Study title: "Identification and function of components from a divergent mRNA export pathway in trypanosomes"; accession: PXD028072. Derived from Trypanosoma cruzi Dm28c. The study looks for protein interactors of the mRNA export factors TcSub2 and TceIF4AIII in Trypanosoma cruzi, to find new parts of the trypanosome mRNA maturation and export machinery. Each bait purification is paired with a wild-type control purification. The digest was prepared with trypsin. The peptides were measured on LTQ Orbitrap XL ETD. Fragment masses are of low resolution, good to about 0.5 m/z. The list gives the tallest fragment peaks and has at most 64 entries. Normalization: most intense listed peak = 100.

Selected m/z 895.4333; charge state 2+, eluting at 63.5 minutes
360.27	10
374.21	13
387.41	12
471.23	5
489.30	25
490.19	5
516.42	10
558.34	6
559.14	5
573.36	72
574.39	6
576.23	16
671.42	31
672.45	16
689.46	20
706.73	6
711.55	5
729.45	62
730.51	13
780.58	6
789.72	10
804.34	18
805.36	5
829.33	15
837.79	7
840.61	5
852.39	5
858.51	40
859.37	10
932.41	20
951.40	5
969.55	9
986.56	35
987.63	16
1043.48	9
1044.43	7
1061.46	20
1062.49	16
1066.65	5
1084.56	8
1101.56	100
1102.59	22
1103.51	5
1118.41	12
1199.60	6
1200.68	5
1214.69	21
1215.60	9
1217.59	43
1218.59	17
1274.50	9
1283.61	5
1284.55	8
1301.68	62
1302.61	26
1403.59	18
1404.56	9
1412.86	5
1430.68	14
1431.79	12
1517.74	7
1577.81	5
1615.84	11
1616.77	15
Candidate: DPFESIDQEGVGELVR
Estimated confidence: 99%
Modifications: none
Theoretical neutral mass: 1788.8530 Da
Bond coverage: 13 of 15
Neutral mass: 1788.852 Da
Order not shown by the fragments: D1-P2, L14-V15
Labelled peaks: y3 (387.41); y4 (516.42); y5 (573.36); y6 (672.45); y7 (729.45); y8 (858.51); y9 (986.56); y10 (1101.56); y11 (1214.69); y12 (1301.68); y13 (1430.68); y14 (1577.81); y14++ (789.72); b3 (360.27); b4 (489.30); b5 (576.23); b6 (689.46); b7 (804.34); b8 (932.41); b9 (1061.46); b10 (1118.41); b11 (1217.59); b12 (1274.50); b13 (1403.59); b15 (1615.84); y7-H2O (711.55); y8-H2O (840.61); y9-NH3 (969.55); y10-NH3 (1084.56); y12-H2O (1283.61); y13-H2O (1412.86); y14-H2O++ (780.58); b4-H2O (471.23); b5-H2O (558.34); b6-H2O (671.42); b9-H2O (1043.48); b11-H2O (1199.60); b4 13C (490.19); y5 13C (574.39); y7 13C (730.51); b7 13C (805.36); y8 13C (859.37); y9 13C (987.63); b9 13C (1062.49); y10 13C (1102.59); b11-H2O 13C (1200.68); y11 13C (1215.60); b11 13C (1218.59); y12 13C (1302.61); b13 13C (1404.56); y13 13C (1431.79)